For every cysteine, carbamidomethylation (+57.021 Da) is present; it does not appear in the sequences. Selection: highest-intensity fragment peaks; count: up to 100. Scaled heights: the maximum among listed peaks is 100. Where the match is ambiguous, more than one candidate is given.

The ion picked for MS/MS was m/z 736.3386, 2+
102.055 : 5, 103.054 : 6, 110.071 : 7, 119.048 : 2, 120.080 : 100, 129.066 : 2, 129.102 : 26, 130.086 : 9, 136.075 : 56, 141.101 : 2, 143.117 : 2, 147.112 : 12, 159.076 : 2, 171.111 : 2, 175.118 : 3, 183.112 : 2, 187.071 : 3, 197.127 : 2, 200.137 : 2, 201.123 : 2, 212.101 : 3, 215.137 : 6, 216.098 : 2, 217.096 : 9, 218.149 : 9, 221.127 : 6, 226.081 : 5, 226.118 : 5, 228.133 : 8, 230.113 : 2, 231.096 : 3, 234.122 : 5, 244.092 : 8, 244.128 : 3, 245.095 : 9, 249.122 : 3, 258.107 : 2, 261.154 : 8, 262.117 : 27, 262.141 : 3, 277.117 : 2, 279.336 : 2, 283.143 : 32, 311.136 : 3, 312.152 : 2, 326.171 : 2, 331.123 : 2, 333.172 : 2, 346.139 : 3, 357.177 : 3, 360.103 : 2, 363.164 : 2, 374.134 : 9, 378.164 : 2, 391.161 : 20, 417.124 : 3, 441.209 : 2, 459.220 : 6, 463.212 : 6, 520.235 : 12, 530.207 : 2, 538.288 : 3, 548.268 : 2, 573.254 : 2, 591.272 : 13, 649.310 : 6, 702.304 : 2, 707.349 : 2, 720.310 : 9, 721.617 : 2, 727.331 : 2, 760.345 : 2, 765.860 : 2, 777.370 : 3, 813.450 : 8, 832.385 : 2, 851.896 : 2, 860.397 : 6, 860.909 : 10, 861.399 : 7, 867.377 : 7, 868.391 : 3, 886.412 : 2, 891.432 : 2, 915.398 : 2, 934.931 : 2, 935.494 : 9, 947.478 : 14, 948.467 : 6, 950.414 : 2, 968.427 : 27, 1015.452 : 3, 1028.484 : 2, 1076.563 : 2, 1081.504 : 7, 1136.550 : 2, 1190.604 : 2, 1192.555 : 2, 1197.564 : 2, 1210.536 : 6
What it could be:
  FNEITFEAGSDNK - 0.99
Modified residues: none | Elemental formula: C64H94N16O24 | Calculated monoisotopic mass: 1470.6627 Da | Intensity explained: 56% | Cleavages seen: 10 of 12 | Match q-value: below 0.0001 | Neutral mass: 1470.663 Da | Stretches of unproven order: F1-N2, S10-D11
Annotation:
120.08: Imm-F
262.12: b2
968.43: y9
129.10: y1-H2O
391.16: b3
591.27: y6
147.11: y1
520.24: y5
720.31: y7
130.09: y1-NH3
374.13: b3-NH3
245.10: b2-NH3
244.09: NE internal
261.15: y2
1081.50: y10
867.38: y8
1210.54: y11
215.14: IT internal
463.21: y4
221.13: TF-CO internal
102.06: Imm-E
226.08: NE-H2O internal
234.12: a2
244.13: y2-NH3
357.18: NEI internal
249.12: TF internal
702.30: y7-H2O
216.10: AGS internal
277.12: FE internal
363.16: a3
129.07: AG internal
378.16: TFE internal
1192.56: y11-H2O
197.13: IT-H2O internal
950.41: y9-H2O
727.33: parent-H2O^2
573.25: y6-H2O
258.11: EAG internal
331.12: AGSD internal

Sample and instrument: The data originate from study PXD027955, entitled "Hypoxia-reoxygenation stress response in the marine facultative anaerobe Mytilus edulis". Biological source: Mytilus edulis. Sample conditions: material: digestive gland mitochondria; extract: phosphoprotein enrichment; treatment: hypoxia-reoxygenation (10 min anoxia, 15 min reoxygenation). The sample was digested using trypsin. Run on Q Exactive.